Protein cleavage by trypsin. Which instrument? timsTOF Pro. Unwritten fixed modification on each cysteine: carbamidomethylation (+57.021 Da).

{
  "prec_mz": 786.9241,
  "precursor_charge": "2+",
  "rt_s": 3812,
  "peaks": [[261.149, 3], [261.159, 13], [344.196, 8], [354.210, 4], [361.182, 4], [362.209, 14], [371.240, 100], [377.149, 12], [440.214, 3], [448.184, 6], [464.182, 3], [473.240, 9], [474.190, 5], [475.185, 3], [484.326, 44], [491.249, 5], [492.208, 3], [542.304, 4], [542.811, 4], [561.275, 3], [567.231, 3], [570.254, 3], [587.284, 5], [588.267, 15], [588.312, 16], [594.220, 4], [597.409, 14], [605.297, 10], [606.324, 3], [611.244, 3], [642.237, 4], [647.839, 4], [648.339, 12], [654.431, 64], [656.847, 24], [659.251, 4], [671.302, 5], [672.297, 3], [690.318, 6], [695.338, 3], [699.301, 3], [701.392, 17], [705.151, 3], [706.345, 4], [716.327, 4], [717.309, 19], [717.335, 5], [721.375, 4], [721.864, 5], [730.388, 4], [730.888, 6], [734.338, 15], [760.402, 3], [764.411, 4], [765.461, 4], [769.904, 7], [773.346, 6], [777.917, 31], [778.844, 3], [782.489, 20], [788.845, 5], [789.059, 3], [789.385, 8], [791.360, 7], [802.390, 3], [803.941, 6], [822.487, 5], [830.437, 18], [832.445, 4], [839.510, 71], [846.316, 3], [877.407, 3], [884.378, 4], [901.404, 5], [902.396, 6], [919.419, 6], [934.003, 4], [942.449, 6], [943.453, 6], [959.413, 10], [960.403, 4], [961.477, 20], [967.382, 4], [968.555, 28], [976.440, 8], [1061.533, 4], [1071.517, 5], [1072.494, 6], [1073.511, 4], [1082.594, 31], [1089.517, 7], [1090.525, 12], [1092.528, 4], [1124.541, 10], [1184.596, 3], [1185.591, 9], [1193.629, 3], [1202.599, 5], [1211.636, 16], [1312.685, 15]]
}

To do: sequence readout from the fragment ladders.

The precursor is at m/z 786.9241, its charge is 2+, and its neutral mass is 1571.834 Da.

The y series goes from the C-terminus, and its starting value is water plus a proton (19.018):
y(n) 371.240: +352.222 = an unassigned stretch
y(n) 484.326: +113.086 = L/I
y(n) 597.409: +113.083 = L/I
y(n) 654.431: +57.022 = G
y(n) 782.489: +128.058 = Q
y(n) 839.510: +57.021 = G
y(n) 968.555: +129.045 = E
y(n) 1082.594: +114.039 = N
y(n) 1211.636: +129.042 = E
y(n) 1312.685: +101.049 = T
Step from the final y ion to the whole peptide (MH+): 260.16 = a gap that could be F + L/I

Reading the b ions from the N-terminus, with a proton (1.007) as the start:
b2 261.159: +260.152 = a gap that could be F + L/I
b3 362.209: +101.050 = T
b4 491.249: +129.040 = E
b5 605.297: +114.048 = N
b6 734.338: +129.041 = E
b7 791.360: +57.022 = G
b8 919.419: +128.059 = Q
b9 976.440: +57.021 = G
b10 1089.517: +113.077 = L/I
b11 1202.599: +113.082 = L/I
Whole peptide (MH+, less water) minus the last b ion: 352.23 = an unassigned stretch

Sequence with mass gaps: [gap 260.152]TENEGQGLL[gap 352.222]. L stands for leucine or isoleucine, which have the same mass.

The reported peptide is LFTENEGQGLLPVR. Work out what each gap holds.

LF accounts for the 260.152 gap (calc. 260.152).
PVR accounts for the 352.222 gap (calc. 352.222).
Total: 1571.831 Da calculated, 1571.834 Da from the precursor.

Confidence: very high, 99%
Fragment assignments:
261.159  b2
344.196  b3-H2O
354.210  y3-NH3
362.209  b3
371.240  y3
473.240  b4-H2O
484.326  y4
491.249  b4
492.208  int FTEN
587.284  b5-H2O
588.267  b5-NH3
597.409  y5
605.297  b5
606.324  y11++
647.839  y12-H2O++
648.339  y12-NH3++
654.431  y6
656.847  y12++
706.345  a6
716.327  b6-H2O
717.309  b6-NH3
721.375  y13-H2O++
721.864  y13-NH3++
730.388  y13++
730.888  y13++ iso1
734.338  b6
765.461  y7-NH3
773.346  b7-H2O
777.917  p-H2O++
782.489  y7
791.360  b7
822.487  y8-NH3
839.510  y8
901.404  b8-H2O
902.396  b8-NH3
919.419  b8
959.413  b9-NH3
968.555  y9
976.440  b9
1061.533  a10
1071.517  b10-H2O
1072.494  b10-NH3
1082.594  y10
1089.517  b10
1184.596  b11-H2O
1185.591  b11-NH3
1193.629  y11-H2O
1202.599  b11
1211.636  y11
1312.685  y12
Further peaks fit a co-eluting peptide: FNDAYMELGGLGER/2 at m/z 786.36, with y3 361.182, b3 377.149, b4 448.184, y6 588.312, b5 611.244, y7 701.392, y8 830.437, y9 961.477, y10 1124.541